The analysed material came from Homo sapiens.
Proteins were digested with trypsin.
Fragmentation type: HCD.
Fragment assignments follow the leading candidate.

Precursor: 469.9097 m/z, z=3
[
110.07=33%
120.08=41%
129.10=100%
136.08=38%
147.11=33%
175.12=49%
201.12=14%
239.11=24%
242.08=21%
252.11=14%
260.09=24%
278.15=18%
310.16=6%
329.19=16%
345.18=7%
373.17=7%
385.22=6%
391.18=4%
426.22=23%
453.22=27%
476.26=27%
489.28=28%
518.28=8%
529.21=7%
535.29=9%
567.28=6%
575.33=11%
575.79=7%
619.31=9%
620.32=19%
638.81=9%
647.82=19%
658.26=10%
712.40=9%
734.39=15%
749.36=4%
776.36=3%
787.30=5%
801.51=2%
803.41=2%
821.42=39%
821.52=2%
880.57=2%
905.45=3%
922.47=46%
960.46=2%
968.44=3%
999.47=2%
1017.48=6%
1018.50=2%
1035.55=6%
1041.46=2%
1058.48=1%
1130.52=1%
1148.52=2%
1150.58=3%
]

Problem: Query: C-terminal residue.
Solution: Lysine, symbol K.

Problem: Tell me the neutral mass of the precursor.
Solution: 1406.707 Da, which is the difference m/z − 1.00728 multiplied by 3.

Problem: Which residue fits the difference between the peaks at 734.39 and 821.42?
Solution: The observed gap, 87.03, agrees with the residue mass of serine (S), 87.03.

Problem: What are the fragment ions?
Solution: 147.11 = y1; 278.15 = y2; 535.29 = y4; 734.39 = y6; 821.42 = y7; 922.47 = y8; 1035.55 = y9; 518.28 = y9²⁺; 1150.58 = y10; 575.79 = y10²⁺; 619.31 = y11²⁺; 647.82 = y12²⁺; 373.17 = b4; 129.10 = y1-H2O; 803.41 = y7-H2O; 905.45 = y8-NH3; 453.22 = y8-NH3²⁺; 567.28 = y10-NH3²⁺; 638.81 = y12-H2O²⁺; 345.18 = a4; 242.08 = internal GSD-H2O; 260.09 = internal GSD

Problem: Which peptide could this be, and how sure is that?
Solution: LGSDLTSAQKEMK (confidence 99%)

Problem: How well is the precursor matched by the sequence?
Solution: The computed m/z is 469.9098; the error is therefore -0.2 ppm.

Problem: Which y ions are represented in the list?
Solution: y1, y2, y4, y6, y7, y8, y9, y10, y11 and y12.

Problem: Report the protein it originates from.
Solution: Golgin subfamily A member 3 (GOLGA3, Q08378), residues 981 to 993.